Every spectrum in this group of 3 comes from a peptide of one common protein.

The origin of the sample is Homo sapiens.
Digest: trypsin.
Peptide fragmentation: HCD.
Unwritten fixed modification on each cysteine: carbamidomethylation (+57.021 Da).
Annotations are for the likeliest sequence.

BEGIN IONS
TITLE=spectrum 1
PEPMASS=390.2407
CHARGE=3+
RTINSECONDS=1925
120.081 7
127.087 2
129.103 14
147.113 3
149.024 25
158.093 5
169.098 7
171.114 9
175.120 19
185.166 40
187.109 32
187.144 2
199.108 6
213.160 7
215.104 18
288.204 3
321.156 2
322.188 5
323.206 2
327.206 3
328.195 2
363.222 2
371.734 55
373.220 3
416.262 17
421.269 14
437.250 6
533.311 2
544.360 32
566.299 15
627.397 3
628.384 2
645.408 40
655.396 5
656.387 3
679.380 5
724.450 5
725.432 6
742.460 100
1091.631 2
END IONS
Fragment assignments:
ion	m/z
y1 +R	175.120
y2 +L	288.204
y3 +Q	416.262
y4 +K	544.360
y5 +T	645.408
y5²⁺	323.206
y6 +P	742.460
y6²⁺	371.734
y7²⁺ +V	421.269
b2 +IV	213.160
y1-NH3	158.093
y5-H2O	627.397
y5-NH3	628.384
y6-H2O	724.450
y6-NH3	725.432
y6-NH3²⁺	363.222
a2	185.166
int PT-CO	171.114
int VD-CO	187.109
int PT	199.108
int VD	215.104
int PTK	327.206
Interpretation: IVDVPTKQLR - 99%

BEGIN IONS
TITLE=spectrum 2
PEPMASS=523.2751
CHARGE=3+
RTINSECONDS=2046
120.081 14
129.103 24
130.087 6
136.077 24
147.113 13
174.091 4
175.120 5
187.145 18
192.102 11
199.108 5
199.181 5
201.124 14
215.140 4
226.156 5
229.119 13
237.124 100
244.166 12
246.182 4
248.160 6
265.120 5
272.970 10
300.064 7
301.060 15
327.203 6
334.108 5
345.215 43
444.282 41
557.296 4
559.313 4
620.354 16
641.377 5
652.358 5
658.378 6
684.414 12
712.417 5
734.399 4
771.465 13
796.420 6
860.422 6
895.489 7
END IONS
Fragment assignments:
ion	m/z
y1 +K	147.113
y2 +T	248.160
y3 +P	345.215
y4 +V	444.282
y5 +D	559.313
y6 +V	658.378
y7 +I	771.465
y12²⁺	652.358
b2 +TY	265.120
y1-H2O	129.103
y1-NH3	130.087
y3-H2O	327.203
y12-CH4SO²⁺	620.354
a2	237.124
int PT	199.108
int GEM[Oxidation]	334.108
Y immonium	136.077
Interpretation: TYGEM[Oxidation]AKIVDVPTK - 99%

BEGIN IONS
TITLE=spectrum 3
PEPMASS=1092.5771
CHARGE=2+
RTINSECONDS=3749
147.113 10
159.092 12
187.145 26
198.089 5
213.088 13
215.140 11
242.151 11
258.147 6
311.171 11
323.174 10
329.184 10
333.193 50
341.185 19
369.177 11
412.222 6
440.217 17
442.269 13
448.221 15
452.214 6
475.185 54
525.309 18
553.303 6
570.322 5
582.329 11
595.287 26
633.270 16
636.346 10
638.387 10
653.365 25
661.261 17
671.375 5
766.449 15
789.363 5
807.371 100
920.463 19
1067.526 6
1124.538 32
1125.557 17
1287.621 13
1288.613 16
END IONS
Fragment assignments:
ion	m/z
y1 +K	147.113
y2 +W	333.193
y3 +D	448.221
y4 +F	595.287
y6 +PD	807.371
y7 +L	920.463
y8 +F	1067.526
y9 +G	1124.538
y10 +Y	1287.621
b2 +TL	215.140
b7	671.375
y6-H2O	789.363
b4-H2O	412.222
b6-H2O	582.329
b7-H2O	653.365
b8-H2O	766.449
a2	187.145
int PD	213.088
int LQ	242.151
int SGL	258.147
int LQS-H2O	311.171
int LQS	329.184
int PDFD	475.185
int PDFDW	661.261
W immonium	159.092
y10 iso1	1288.613
Interpretation: TLQSGLALLYGFLPDFDWK - 99%

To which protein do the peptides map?
2-phosphoxylose phosphatase 1 (PXYLP1, Q8TE99).

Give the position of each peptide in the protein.
TLQSGLALLYGFLPDFDWK (210-228), TYGEMAKIVDVPTK (274-287), IVDVPTKQLR (281-290).

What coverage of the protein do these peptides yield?
The peptides cover 36 of the 480 residues, i.e. 8%.